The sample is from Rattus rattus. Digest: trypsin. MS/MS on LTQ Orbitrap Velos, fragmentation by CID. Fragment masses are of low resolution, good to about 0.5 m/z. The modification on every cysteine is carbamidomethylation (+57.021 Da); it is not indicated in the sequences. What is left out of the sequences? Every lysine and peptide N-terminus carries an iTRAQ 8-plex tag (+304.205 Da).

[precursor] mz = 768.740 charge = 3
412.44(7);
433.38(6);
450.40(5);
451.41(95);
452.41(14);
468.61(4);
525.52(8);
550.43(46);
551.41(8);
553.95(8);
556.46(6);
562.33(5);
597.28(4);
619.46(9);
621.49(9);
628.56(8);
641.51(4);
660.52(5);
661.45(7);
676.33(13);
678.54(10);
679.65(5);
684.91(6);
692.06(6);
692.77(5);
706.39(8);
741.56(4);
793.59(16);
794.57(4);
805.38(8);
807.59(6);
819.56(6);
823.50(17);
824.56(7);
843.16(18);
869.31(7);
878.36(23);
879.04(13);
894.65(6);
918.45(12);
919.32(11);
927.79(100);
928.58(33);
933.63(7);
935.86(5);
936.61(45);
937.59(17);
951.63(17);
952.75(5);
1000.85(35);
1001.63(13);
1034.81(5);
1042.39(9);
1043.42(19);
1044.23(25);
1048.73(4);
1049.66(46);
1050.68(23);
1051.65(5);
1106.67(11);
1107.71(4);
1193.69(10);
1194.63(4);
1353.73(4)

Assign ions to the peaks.
451.41 (y1); 452.41 (y1 13C); 550.43 (y2); 551.41 (y2 13C); 553.95 (b7++); 556.46 (y7++); 562.33 (b2); 619.46 (y9-H2O++); 628.56 (y9++); 660.52 (y3-H2O); 661.45 (y3-NH3); 676.33 (b3); 678.54 (y3); 679.65 (y3 13C); 684.91 (y10++); 741.56 (y11++); 793.59 (y4); 794.57 (y4 13C); 823.50 (b4); 824.56 (b4 13C); 878.36 (b13++); 894.65 (y5); 918.45 (b14-H2O++ or b5-H2O); 927.79 (b14++); 933.63 (y6-H2O); 936.61 (b5 or y14++); 951.63 (y6); 952.75 (y6 13C); 1049.66 (b6); 1050.68 (b6 13C); 1106.67 (b7); 1107.71 (b7 13C); 1193.69 (b8); 1194.63 (b8 13C); 1353.73 (b9)

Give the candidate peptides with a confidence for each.
1. QENFILGSCGTDQVK - 99%